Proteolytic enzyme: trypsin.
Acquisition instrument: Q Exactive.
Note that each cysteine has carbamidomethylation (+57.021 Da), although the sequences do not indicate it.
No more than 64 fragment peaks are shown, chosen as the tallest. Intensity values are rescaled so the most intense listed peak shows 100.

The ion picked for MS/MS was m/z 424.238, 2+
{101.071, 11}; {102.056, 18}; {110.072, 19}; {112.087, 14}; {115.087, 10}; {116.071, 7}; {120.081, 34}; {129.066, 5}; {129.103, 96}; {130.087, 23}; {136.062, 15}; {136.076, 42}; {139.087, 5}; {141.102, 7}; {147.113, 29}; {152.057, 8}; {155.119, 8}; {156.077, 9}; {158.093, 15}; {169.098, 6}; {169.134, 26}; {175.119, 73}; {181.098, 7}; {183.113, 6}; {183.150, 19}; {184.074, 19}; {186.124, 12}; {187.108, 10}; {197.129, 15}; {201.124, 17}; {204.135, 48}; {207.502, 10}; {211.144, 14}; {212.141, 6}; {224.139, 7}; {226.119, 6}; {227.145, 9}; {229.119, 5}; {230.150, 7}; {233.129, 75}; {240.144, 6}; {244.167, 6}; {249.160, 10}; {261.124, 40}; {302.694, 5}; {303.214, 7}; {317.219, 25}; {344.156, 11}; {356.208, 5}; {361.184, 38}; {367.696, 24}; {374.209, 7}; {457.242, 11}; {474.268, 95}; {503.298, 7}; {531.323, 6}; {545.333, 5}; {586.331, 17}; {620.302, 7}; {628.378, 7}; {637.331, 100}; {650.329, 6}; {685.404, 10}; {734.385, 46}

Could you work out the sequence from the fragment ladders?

The precursor's neutral mass is 846.461 Da, given m/z 424.238 and charge 2+.

y fragments, read from the C-terminus, starting with one water and one proton (19.018):
y1 175.119: +156.101 = R
y? 361.184: +186.065 = a gap that may be W, or A + D, or E + G (this step gives no order)
y? 474.268: +113.084 = L/I
y? 637.331: +163.063 = Y
y? 734.385: +97.054 = P
From the last y ion to the intact peptide (MH+): 113.08 = L/I

b ions, from the N-terminus, starting at a proton (1.007):
b2 211.144: +210.137 = a gap that may be L/I + P (this step gives no order)
b3 374.209: +163.065 = Y

Combined: LPYL<186.065>R. These steps give only the mass of each gap. Mass does not tell L from I, so L stands for either.

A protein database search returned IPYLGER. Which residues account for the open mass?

GE weighs 186.064, for the gap of 186.065.
Total: 846.460 Da calculated, 846.461 Da from the precursor.

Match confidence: 99%
Labelled peaks:
175.119: y(1)
361.184: y(3)
474.268: y(4)
637.331: y(5)
734.385: y(6)
367.696: y(6)++
211.144: b(2)
374.209: b(3)
158.093: y(1)-NH3
344.156: y(3)-NH3
457.242: y(4)-NH3
620.302: y(5)-NH3
183.150: a(2)
102.056: immonium E
112.087: immonium R-NH3
136.076: immonium Y